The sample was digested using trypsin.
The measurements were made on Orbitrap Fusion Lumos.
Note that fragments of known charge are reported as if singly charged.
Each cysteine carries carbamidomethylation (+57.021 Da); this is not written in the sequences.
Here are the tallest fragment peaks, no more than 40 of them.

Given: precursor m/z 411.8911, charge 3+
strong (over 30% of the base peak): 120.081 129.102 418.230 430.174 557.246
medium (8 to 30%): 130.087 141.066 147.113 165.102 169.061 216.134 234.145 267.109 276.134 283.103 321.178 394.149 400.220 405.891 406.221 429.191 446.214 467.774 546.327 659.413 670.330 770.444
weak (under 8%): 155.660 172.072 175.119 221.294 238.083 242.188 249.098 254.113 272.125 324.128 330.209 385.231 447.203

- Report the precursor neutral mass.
  Take the m/z, subtract 1.00728, multiply what remains by 3, and you get 1232.651 Da.

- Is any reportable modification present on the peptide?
  No modification to report.

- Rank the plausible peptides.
  QGNFQIKPSSK (confidence 99%)

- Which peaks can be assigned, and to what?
  m/z 120.08: Imm-F
m/z 129.10: y1-H2O
m/z 130.09: y1-NH3
m/z 147.11: y1
m/z 169.06: b2-NH3
m/z 172.07: GN internal
m/z 216.13: y2-H2O
m/z 234.15: y2
m/z 242.19: IK internal
m/z 254.11: PSS-H2O internal
m/z 272.13: PSS internal
m/z 276.13: FQ internal
m/z 283.10: b3-NH3
m/z 321.18: y3
m/z 330.21: y6++
m/z 385.23: y7-H2O++
m/z 400.22: y4-H2O
m/z 405.89: precursor-H2O+++
m/z 406.22: precursor-NH3+++
m/z 418.23: y4
m/z 429.19: b4-H2O
m/z 430.17: b4-NH3
m/z 447.20: b4
m/z 467.77: y8++
m/z 546.33: y5
m/z 557.25: b5-H2O
m/z 659.41: y6
m/z 670.33: b6-H2O
m/z 770.44: y7-NH3

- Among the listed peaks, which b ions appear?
  b4.

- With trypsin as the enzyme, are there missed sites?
  Count: 0.